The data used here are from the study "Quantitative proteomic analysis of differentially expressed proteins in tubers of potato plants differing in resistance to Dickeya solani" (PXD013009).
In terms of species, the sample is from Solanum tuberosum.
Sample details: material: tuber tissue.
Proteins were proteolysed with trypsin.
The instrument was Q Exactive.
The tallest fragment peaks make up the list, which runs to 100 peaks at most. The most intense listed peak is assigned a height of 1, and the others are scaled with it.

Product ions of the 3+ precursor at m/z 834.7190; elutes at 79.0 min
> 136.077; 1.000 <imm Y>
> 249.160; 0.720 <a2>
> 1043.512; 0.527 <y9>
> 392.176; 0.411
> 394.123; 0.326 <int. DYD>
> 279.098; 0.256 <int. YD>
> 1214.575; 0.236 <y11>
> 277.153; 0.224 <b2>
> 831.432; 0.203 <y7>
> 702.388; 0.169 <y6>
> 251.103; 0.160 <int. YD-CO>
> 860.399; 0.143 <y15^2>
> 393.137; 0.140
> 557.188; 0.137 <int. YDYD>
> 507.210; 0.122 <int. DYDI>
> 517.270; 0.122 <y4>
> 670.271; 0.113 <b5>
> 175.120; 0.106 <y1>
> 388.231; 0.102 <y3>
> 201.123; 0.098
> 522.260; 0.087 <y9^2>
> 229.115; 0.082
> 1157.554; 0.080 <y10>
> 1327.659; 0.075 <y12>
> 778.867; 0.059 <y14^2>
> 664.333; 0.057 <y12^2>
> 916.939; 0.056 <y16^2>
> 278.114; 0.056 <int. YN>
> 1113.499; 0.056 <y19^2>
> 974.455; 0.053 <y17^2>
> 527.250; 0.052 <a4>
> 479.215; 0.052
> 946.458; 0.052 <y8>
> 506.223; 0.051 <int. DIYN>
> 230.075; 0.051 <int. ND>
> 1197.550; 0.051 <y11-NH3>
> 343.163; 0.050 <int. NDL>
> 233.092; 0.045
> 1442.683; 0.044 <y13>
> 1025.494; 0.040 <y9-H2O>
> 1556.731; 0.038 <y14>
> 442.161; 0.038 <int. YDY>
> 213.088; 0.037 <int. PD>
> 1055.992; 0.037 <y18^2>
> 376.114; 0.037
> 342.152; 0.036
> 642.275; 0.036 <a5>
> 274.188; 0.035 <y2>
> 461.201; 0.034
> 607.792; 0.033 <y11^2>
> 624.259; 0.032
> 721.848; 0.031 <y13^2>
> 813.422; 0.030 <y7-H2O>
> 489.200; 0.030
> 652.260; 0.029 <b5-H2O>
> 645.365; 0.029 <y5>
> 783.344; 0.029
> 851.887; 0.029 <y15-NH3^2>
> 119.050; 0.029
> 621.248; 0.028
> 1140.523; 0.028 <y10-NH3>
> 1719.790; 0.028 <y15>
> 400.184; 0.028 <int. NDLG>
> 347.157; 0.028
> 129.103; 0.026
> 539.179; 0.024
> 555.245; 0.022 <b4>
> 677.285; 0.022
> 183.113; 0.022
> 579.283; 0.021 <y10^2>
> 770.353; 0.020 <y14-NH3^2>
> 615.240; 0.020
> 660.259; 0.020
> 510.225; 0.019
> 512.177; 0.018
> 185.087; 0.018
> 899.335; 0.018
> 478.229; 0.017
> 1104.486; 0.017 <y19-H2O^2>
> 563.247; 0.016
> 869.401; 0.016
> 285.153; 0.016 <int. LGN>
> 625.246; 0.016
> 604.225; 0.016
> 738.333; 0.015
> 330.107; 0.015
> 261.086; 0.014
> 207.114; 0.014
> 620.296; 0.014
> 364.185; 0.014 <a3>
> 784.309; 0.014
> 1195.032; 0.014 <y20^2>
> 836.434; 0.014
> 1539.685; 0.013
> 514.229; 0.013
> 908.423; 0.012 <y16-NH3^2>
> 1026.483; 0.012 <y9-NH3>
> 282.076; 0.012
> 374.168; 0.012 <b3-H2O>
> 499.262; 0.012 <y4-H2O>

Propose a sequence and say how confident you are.
IYDYDIYNDLGNPDEGKENVR
Confidence: 99%

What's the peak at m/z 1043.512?
What appears at m/z 1043.512 is y9, namely the last 9 residues (PDEGKENVR), charge 1+.

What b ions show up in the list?
b2, b4 and b5.

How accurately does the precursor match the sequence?
Theoretical m/z = 834.7188, thus error = +0.2 ppm.

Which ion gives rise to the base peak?
Identity of m/z 136.077: imm Y - the immonium ion of tyrosine.